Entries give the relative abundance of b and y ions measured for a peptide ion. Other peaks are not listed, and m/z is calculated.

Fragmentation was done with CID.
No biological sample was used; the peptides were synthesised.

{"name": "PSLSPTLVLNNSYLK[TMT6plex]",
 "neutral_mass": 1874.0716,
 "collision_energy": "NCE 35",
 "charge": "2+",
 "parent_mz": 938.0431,
 "x": [1080.625,908.545,967.541,1179.693,376.276,1490.878,745.943,853.498,795.461,739.455,489.360,889.517,652.423,789.459,696.393,1292.778,1022.588,385.208,1499.810,482.261,590.350,846.001,1136.631,1386.726,1393.825,1577.910,583.309,697.416,1223.663],
 "h": [100,77,69,51,40,40,37,34,29,26,23,23,17,17,14,14,11,9,9,6,6,6,6,6,6,6,3,3,3],
 "label": ["y7","b9","y6","y8","y1","y11","y11²⁺","y5","b8","y4","y2","y14²⁺","y3","y12²⁺","b7","y9","b10","b4","b14","b5","y8²⁺","y13²⁺","b11","b13","y10","y12","b6","y10²⁺","b12"]}

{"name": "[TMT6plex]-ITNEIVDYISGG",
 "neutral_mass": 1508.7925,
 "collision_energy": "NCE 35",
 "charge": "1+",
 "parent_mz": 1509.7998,
 "x": [1014.567,1177.630,1290.714,899.540,800.472,687.387,1377.746,1434.768,558.345],
 "h": [100,73,56,37,34,31,20,14,4],
 "label": ["b7","b8","b9","b6","b5","b4","b10","b11","b3"]}

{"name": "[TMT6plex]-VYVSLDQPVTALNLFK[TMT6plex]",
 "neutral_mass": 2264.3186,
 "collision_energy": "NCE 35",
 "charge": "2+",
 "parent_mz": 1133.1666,
 "x": [906.513,1359.820,1231.761,1034.572,1035.640,591.370,1474.847,678.402,492.302,1230.693,1674.963,523.344,750.471,376.276,1937.094,791.486,934.592,1774.031,863.555,1587.931,329.239,1515.862,636.428,1402.778,680.414,737.927,837.985,887.519,1331.741,1629.905,1742.989,1890.057,969.051],
 "h": [100,48,40,34,34,21,20,16,15,11,11,10,10,9,9,8,8,8,7,6,5,5,3,3,2,2,2,2,2,2,2,2,1],
 "label": ["b6","y10","y9","b7","y7","b3","y11","b4","b2","b9","y13","y2","y4","y1","y15","b5","y6","y14","y5","y12","b1","b12","y3","b11","y10²⁺","y11²⁺","y13²⁺","y14²⁺","b10","b13","b14","b15","y15²⁺"]}

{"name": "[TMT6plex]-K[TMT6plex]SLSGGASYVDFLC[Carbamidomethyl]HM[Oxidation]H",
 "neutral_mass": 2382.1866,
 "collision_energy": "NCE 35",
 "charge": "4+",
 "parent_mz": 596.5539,
 "x": [762.427,655.379,573.848,835.961,743.380,704.914,430.681,530.332,713.286,975.381,488.194,694.368,860.354,892.503,440.171,537.728,587.428,972.519,303.112,357.147,494.813,394.276,570.585,600.202,294.218,300.604,437.792,466.302,619.260,674.460,798.832,1074.450],
 "h": [100,65,32,30,25,17,15,12,12,12,7,7,6,6,5,5,4,4,3,3,3,2,2,2,1,1,1,1,1,1,1,1],
 "label": ["b11²⁺","b9²⁺","b8²⁺","b12²⁺","b16³⁺","b10²⁺","y6²⁺","b7²⁺","y5","y7","y7²⁺","b15³⁺","y6","b13²⁺","y3","y8²⁺","b1","b14²⁺","y2","y5²⁺","b6²⁺","b3²⁺","y15³⁺","y4","b1²⁺","y4²⁺","b4²⁺","b5²⁺","y9²⁺","b2","y14²⁺","y8"]}

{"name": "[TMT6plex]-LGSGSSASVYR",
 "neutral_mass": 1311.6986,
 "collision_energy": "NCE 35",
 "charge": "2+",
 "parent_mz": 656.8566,
 "x": [970.459,975.531,1138.594,876.462,343.254,826.405,913.437,789.430,400.276,487.308,631.361,718.393,544.329,682.352,595.320,769.384,338.182,524.283,437.251,341.680],
 "h": [100,56,42,40,33,20,20,18,16,14,14,12,9,9,8,8,6,5,4,2],
 "label": ["y10","b9","b10","b8","b1","y8","y9","b7","b2","b3","b5","b6","b4","y6","y5","y7","y2","y4","y3","y6²⁺"]}

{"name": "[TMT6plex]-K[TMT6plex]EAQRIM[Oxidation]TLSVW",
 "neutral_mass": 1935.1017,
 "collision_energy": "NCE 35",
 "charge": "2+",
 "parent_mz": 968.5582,
 "x": [816.979,866.513,773.463,716.471,915.566,587.428,1220.646,666.397,787.508,1184.752,1071.667,592.879,675.348,1349.688,752.365,865.449,1021.550,1331.787,605.329,1149.609,1632.951,304.166,1545.919],
 "h": [100,70,45,34,17,16,12,9,8,8,7,6,6,6,5,4,4,3,2,2,2,1,1],
 "label": ["b10²⁺","b11²⁺","b9²⁺","b2","b4","b1","y10","b7²⁺","b3","b6","b5","b6²⁺","y11²⁺","y11","y6","y7","y8","b7","y5","y9","b10","y2","b9"]}

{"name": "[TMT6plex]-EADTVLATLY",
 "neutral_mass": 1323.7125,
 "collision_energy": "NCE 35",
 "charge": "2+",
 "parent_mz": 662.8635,
 "x": [929.514,1030.562,580.334,745.393,858.477,295.165,430.250],
 "h": [100,100,67,67,67,33,33],
 "label": ["b7","b8","y5","b5","b6","y2","b2"]}

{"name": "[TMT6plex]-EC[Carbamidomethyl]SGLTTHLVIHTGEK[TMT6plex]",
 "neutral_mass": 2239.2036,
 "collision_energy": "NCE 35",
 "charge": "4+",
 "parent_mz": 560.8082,
 "x": [664.348,663.297,720.890,545.652,376.276,622.319,776.381,614.813,526.645,631.875,789.464,505.318,732.922,506.803,488.951,978.476,421.585,682.398,877.429,400.727,455.268,457.269,519.243,628.007,579.305,606.275,800.446,913.530,359.213,574.663,305.182,563.345,817.975,839.943,861.491,1012.599,253.163,281.674,562.340,868.454],
 "h": [100,88,71,68,66,63,51,46,42,38,36,31,25,22,21,18,16,16,14,12,11,11,10,10,9,8,8,6,5,4,3,3,3,2,2,2,1,1,1,1],
 "label": ["b10²⁺","b4","b11²⁺","y13³⁺","y1","b15³⁺","b5","b9²⁺","y12³⁺","y9²⁺","y12²⁺","y2","y11²⁺","y7²⁺","y11³⁺","b7","y9³⁺","y10²⁺","b6","y5²⁺","y10³⁺","y6²⁺","b2","y15³⁺","b14³⁺","b3","y5","y6","b1","y14³⁺","y6³⁺","y8²⁺","y13²⁺","b13²⁺","y14²⁺","y7","y2²⁺","y3²⁺","y3","b14²⁺"]}

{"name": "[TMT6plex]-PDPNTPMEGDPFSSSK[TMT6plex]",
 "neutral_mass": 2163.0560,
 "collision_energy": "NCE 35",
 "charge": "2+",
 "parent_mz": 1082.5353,
 "x": [881.493,1283.578,1722.821,442.250,1410.677,1053.541,754.393,1111.529,784.440,376.276,637.372,653.346,982.487,550.340,996.520,1168.551,1511.725,1788.795,463.308,657.316,851.446,861.914,1182.584,1527.699,1701.763,813.388,1614.731],
 "h": [100,73,55,53,16,12,7,7,6,5,4,4,4,3,3,3,3,3,2,2,2,2,2,2,2,1,1],
 "label": ["y6","b10","y14","b2","y11","y8","b5","b8","y5","y1","y4","b4","b7","y3","y7","b9","y12","b15","y2","y10²⁺","b6","y14²⁺","y9","b12","b14","y13²⁺","b13"]}

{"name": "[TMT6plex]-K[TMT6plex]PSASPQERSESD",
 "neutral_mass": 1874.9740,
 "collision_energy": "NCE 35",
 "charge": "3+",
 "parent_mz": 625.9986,
 "x": [587.428,553.241,465.295,593.253,294.218,577.850,1289.560,947.406,642.372,421.779,850.354,386.260,474.207,1034.438,596.757,828.459,929.582,842.550,1105.476,645.284,722.295,1192.508,342.744,221.077,513.821,517.723,871.976,771.513],
 "h": [100,79,53,35,34,28,28,25,22,21,12,11,11,11,10,9,9,6,6,4,4,4,3,2,2,2,2,1],
 "label": ["b1","y10²⁺","b5²⁺","y5","b1²⁺","b7²⁺","y12","y8","b8²⁺","b4²⁺","y7","b3²⁺","y8²⁺","y9","y11²⁺","b11²⁺","b5","b4","y10","y12²⁺","y6","y11","b2²⁺","y2","b6²⁺","y9²⁺","b12²⁺","b3"]}

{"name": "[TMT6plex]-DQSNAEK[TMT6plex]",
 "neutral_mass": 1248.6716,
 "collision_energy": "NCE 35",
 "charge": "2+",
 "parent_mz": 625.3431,
 "x": [376.276,874.410,345.197,905.489,777.430,576.355,674.331,745.368,473.256,690.398,505.318,560.288,345.703,389.219,453.248],
 "h": [100,97,79,67,56,53,41,37,36,34,33,22,5,3,1],
 "label": ["y1","b6","b1","y6","y5","y3","b4","b5","b2","y4","y2","b3","y4²⁺","y5²⁺","y6²⁺"]}

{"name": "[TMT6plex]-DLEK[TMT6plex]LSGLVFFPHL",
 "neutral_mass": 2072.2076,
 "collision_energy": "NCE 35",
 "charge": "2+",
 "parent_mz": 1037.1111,
 "x": [780.974,854.508,1708.009,707.440,971.564,1413.872,1560.940,657.905,366.214,1314.803,865.016,903.034,601.363,660.350,944.582,1057.666,759.419,1144.698,513.282,587.324,1016.556,1201.719,345.197,929.524,1129.641,1486.898,1729.025,458.281,808.474,872.503,743.953,1615.941],
 "h": [100,88,68,58,53,37,36,24,23,21,17,11,10,9,9,9,6,6,5,5,5,5,4,4,3,3,3,2,2,2,1,1],
 "label": ["b10²⁺","b11²⁺","b11","b9²⁺","b13²⁺","b9","b10","b8²⁺","y3","b8","y13²⁺","b12²⁺","b7²⁺","y5","b4","b5","y6","b6","y4","b3","y9","b7","b1","y8","y10","y11","y13","b2","y12²⁺","y7","y11²⁺","y12"]}

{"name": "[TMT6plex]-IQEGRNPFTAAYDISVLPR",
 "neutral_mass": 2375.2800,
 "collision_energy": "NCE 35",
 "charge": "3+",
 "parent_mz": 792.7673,
 "x": [684.440,846.931,672.367,707.886,888.973,600.355,946.989,962.531,1053.065,903.473,1033.568,407.243,464.264,1017.524,1104.605,571.356,586.325,799.467,1449.774,1205.652,636.849,996.523,343.254,471.313,1101.591,657.377,782.412,385.256,484.324,512.790,927.521,272.172,400.237,725.390,813.478,953.495,1563.817,860.462,1171.642,1352.721,603.330,1414.764],
 "h": [100,95,28,27,26,24,22,19,18,16,14,13,13,13,13,12,12,12,12,11,10,10,9,8,8,5,5,4,4,4,4,3,3,3,3,3,3,2,2,2,1,1],
 "label": ["y6","b13²⁺","b10²⁺","b11²⁺","y16²⁺","b3","b15²⁺","y8","b17²⁺","b14²⁺","y9","b5²⁺","b6²⁺","y18²⁺","y10","y5","b8²⁺","y7","y13","y11","b9²⁺","b16²⁺","b1","b2","b18²⁺","b4","y14²⁺","y3","y4","b7²⁺","b6","y2","y7²⁺","y13²⁺","b5","y17²⁺","y14","y15²⁺","b8","y12","y11²⁺","b11"]}

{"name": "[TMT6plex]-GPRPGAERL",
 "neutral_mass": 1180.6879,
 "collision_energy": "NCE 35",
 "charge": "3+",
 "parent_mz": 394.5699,
 "x": [270.676,448.259,642.357,321.682,287.192,545.304,288.203,383.232],
 "h": [100,60,50,30,20,20,10,10],
 "label": ["b3²⁺","y8²⁺","y6","y6²⁺","b1","y5","y2","b6²⁺"]}